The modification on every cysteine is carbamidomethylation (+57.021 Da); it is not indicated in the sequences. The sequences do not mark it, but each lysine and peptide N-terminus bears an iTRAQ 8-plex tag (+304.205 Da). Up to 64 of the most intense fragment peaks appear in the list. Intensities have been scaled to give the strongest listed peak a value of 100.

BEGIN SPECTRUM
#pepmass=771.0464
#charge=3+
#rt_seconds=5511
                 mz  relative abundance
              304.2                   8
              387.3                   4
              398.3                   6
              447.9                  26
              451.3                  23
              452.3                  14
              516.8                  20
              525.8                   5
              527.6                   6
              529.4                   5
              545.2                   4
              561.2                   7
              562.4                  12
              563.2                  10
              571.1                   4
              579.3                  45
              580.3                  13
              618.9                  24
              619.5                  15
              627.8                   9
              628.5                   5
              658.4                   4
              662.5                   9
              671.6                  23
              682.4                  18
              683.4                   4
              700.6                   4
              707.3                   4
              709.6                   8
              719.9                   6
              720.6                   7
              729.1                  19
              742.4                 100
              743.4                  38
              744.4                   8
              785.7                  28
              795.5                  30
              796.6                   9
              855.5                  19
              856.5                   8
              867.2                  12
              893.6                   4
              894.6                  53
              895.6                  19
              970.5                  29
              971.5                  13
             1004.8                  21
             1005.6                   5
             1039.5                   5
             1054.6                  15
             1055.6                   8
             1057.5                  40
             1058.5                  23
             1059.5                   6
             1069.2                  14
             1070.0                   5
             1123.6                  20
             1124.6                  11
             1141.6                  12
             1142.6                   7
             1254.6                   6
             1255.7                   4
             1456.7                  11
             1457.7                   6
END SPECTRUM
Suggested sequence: FTELVCSLSDIYQM(+15.99)ER, very high, 99%
Modifications: oxidation on M14
Theoretical neutral mass: 2310.1179 Da
Mass error: -0.2 ppm
Matched intensity: 86%
Bonds covered: 13 of 15
Neutral mass: 2310.117 Da
Annotation: y2 at 304.2 | b4^2+ at 398.3 | b5^2+ at 447.9 | y3 at 451.3 | y8^2+ at 529.4 | y4-18 at 561.2 | y4-17 or b7-18^2+ at 562.4 | y4 at 579.3 | y4 iso1 at 580.3 | b8-18^2+ at 618.9 | b8^2+ at 627.8 | b9-18^2+ at 662.5 | b9^2+ at 671.6 | b3 at 682.4 | b3 iso1 at 683.4 | y11^2+ at 709.6 | b10-18^2+ at 719.9 | b10^2+ at 729.1 | y5 at 742.4 | y5 iso1 at 743.4 | b11^2+ at 785.7 | b4 at 795.5 | b4 iso1 at 796.6 | y6 at 855.5 | y6 iso1 at 856.5 | b12^2+ at 867.2 | b5 at 894.6 | b5 iso1 at 895.6 | y7 at 970.5 | y7 iso1 at 971.5 | b14^2+ at 1004.8 | y8-18 at 1039.5 | b6 at 1054.6 | b6 iso1 at 1055.6 | y8 at 1057.5 | y8 iso1 at 1058.5 | b15^2+ at 1069.2 | b7-18 at 1123.6 | b7-18 iso1 at 1124.6 | b7 at 1141.6 | b7 iso1 at 1142.6 | b8 at 1254.6 | b8 iso1 at 1255.7 | b10 at 1456.7 | b10 iso1 at 1457.7

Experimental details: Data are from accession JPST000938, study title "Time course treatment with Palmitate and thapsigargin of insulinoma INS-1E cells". The sample was prepared from Rattus rattus. The protease used was trypsin. Instrument: LTQ Orbitrap Velos; fragmentation: CID. Fragment m/z values are accurate only to about 0.5.